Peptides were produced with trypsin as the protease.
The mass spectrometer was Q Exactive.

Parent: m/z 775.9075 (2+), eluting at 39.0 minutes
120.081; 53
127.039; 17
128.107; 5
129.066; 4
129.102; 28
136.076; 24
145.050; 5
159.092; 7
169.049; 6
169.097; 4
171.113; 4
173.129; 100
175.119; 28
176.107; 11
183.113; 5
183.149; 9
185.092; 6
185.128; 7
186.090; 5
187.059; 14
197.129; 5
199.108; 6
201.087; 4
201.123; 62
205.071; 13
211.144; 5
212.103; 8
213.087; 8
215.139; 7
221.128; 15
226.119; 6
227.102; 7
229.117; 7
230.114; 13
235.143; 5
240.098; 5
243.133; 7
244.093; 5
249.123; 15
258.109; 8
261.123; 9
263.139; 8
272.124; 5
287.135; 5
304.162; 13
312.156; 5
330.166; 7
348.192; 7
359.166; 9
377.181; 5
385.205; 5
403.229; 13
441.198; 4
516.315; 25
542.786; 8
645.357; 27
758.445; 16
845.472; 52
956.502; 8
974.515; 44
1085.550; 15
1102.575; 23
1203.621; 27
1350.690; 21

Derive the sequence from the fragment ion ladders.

Precursor m/z = 775.9075, charge = 2+, neutral mass = 1549.800 Da.

y series, read from the C-terminus, starting from water plus a proton (19.018):
y1 175.119: +156.101 = R
y2 304.162: +129.043 = E
y3 403.229: +99.067 = V
y4 516.315: +113.086 = L/I
y5 645.357: +129.042 = E
y6 758.445: +113.088 = L/I
y7 845.472: +87.027 = S
y8 974.515: +129.043 = E
y9 1102.575: +128.060 = Q
y10 1203.621: +101.046 = T
y11 1350.690: +147.069 = F
Subtracting the last y ion from MH+: 200.12 = maybe L/I + S, or T + V; order not shown

b-ion ladder, read starting at the N-terminus, from a single proton (1.007):
b2 201.123: +200.116 = maybe L/I + S, or T + V; order not shown
b3 348.192: +147.069 = F

From these steps alone: [200.116]FTQESLELVER. Each L may be isoleucine.

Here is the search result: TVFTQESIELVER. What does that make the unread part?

- TV: calculated 200.116, observed 200.116
Whole peptide: calculated 1549.799 Da, measured 1549.800.

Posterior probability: 99%
Labelled peaks:
120.081  imm F
173.129  a(2)
175.119  y(1)
183.113  b(2)-H2O
201.123  b(2)
212.103  int TQ-H2O
215.139  int IE-CO
221.128  int FT-CO
229.117  int VE
230.114  int TQ
240.098  int QE-H2O
243.133  int IE
249.123  int FT
258.109  int QE
287.135  y(2)-NH3
304.162  y(2)
312.156  int ESI-H2O
330.166  int ESI
348.192  b(3)
377.181  int FTQ
403.229  y(3)
516.315  y(4)
542.786  y(9)-H2O^2
645.357  y(5)
758.445  y(6)
845.472  y(7)
956.502  y(8)-H2O
974.515  y(8)
1085.550  y(9)-NH3
1102.575  y(9)
1203.621  y(10)
1350.690  y(11)